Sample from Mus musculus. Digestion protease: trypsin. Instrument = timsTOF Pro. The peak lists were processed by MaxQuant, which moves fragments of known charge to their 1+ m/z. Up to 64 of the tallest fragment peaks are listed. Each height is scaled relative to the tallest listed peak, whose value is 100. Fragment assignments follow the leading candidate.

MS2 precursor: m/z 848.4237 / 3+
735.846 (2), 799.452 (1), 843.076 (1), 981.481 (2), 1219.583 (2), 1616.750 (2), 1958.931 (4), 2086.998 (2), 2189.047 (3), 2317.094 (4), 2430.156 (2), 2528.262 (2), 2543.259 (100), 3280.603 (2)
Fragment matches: b6 (799.452), y10 (981.481), y12 (1219.583), y15 (1616.750), y17 (1958.931), y18 (2086.998), y20 (2317.094), y21 (2430.156), p (2543.259)
Call: ILETQK[+86.0368]QFSYTHIC[+57.0215]AGASAFGK (possible, 40%) / something unlisted (possible, 60%)